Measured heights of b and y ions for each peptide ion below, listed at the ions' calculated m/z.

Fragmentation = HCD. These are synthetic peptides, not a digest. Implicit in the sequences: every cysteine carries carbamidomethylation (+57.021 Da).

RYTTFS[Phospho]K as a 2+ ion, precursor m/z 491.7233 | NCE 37
147.113   15 <y1>
320.172   13 <b2>
421.219   39 <b3>
522.267   100 <b4>
669.336   35 <b5>

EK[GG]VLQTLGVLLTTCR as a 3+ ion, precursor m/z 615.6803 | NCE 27
175.119   2 <y1>
325.668   3 <y5++>
335.150   6 <y2>
372.188   3 <b2>
382.210   6 <y6++>
407.227   5 <b6++>
436.197   23 <y3>
463.769   4 <b7++>
471.256   3 <b3>
492.280   21 <b8++>
537.245   96 <y4>
541.814   24 <b9++>
584.340   6 <b4>
598.356   11 <b10++>
650.329   100 <y5>
654.898   1 <b11++>
705.422   2 <b12++>
712.399   8 <b5>
763.413   71 <y6>
813.446   18 <b6>
862.482   9 <y7>
919.503   52 <y8>
926.531   8 <b7>
983.552   37 <b8>
1032.587   3 <y9>
1082.620   27 <b9>
1133.635   2 <y10>
1195.704   6 <b10>

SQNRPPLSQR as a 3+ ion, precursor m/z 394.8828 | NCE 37
175.119   81 <y1>
216.098   33 <b2>
243.625   8 <b4++>
292.151   6 <b5++>
300.677   10 <y5++>
303.178   10 <y2>
349.203   30 <y6++>
390.210   75 <y3>
427.254   11 <y7++>
484.275   67 <y8++>
486.242   16 <b4>
503.294   28 <y4>
548.305   13 <y9++>
600.346   63 <y5>
697.399   100 <y6>
793.432   4 <b7>